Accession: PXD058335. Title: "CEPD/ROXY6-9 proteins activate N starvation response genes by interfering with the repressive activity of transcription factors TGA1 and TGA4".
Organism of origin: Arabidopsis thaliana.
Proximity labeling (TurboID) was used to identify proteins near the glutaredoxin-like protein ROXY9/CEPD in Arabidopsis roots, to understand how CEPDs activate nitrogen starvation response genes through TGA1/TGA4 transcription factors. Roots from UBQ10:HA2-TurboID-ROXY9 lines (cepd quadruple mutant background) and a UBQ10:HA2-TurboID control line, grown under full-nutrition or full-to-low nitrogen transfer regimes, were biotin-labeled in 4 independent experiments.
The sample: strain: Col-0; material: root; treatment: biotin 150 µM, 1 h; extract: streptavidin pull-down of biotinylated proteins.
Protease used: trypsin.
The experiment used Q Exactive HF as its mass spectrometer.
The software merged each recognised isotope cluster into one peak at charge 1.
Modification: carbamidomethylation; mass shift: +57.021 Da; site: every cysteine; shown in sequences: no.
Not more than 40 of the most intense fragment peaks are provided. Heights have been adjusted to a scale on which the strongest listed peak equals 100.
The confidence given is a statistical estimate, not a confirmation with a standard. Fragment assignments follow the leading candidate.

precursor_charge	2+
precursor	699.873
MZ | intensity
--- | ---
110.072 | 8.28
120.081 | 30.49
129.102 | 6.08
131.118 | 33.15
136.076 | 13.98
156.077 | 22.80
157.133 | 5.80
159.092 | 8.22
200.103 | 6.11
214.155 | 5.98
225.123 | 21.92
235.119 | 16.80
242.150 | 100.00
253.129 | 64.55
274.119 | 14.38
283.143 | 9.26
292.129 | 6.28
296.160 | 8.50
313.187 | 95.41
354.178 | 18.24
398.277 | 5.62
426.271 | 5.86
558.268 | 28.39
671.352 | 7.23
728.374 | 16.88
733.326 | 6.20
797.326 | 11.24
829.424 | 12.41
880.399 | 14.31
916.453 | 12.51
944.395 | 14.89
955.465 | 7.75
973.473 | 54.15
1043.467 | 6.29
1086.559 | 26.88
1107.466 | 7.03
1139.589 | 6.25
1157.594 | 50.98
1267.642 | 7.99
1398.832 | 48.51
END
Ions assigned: y1 +H = 156.077, y2 +P = 253.129, y3 +T = 354.178, y5 +GF = 558.268, y6 +I = 671.352, y7 +G = 728.374, y8 +T = 829.424, y9 +S = 916.453, y10 +G = 973.473, y11 +L = 1086.559, y12 +A = 1157.594, b2 +LQ = 242.150, b3 +A = 313.187, b4 +L = 426.271, y2-H2O = 235.119, y10-H2O = 955.465, y12-H2O = 1139.589, y13-H2O = 1267.642, b2-NH3 = 225.123, b3-NH3 = 296.160, a2 = 214.155, a4 = 398.277, internal QA = 200.103, H immonium = 110.072, F immonium = 120.081
Sequences that fit:
1. LQALGSTGIGFTPH, confident
Formula: C63H99N17O19 | Monoisotopic mass: 1397.7303 Da | Explained intensity: 76% | Bonds covered: 11 of 13 | From protein: AT-hook motif nuclear-localized protein 10 (AHL10, O22812) | Precursor neutral mass: 1397.731 Da | Cleavage: one end was not made by the enzyme | Order taken from the database: L1-Q2, G10-F11